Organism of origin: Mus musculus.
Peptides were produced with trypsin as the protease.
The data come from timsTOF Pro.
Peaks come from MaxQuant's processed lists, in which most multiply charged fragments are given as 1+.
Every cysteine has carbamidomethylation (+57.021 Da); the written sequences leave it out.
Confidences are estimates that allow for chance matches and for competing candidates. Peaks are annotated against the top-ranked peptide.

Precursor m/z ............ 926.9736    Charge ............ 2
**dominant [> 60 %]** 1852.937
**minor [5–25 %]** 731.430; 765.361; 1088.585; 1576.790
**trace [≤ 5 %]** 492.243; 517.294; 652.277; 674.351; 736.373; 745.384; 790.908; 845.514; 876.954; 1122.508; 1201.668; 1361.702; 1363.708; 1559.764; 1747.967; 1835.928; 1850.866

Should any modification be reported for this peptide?
Yes, modified as follows: hydroxyisobutyrylation on K10.

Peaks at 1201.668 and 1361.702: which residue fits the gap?
Subtraction gives 160.034, which matches the residue mass of cysteine (C) with carbamidomethylation (160.031).

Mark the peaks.
y4 at 517.294; y5 +K[hydroxyisobutyryl] at 731.430; y8 +DEI at 1088.585; y9 +I at 1201.668; y10 +C at 1361.702; y11++ +Q at 745.384; y12 +S at 1576.790; b4 at 492.243; b5 +C at 652.277; b6 +I at 765.361; b9 +DEI at 1122.508; y11-H2O++ at 736.373; y12-NH3 at 1559.764; prec at 1852.937

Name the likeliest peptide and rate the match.
YISQCIDEIK[hydroxyisobutyryl]QELK (high, 90%)

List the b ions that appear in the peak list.
b4, b5, b6 and b9.

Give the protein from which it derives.
AP-3 complex subunit delta-1 (Ap3d1, O54774), residues 35 to 48.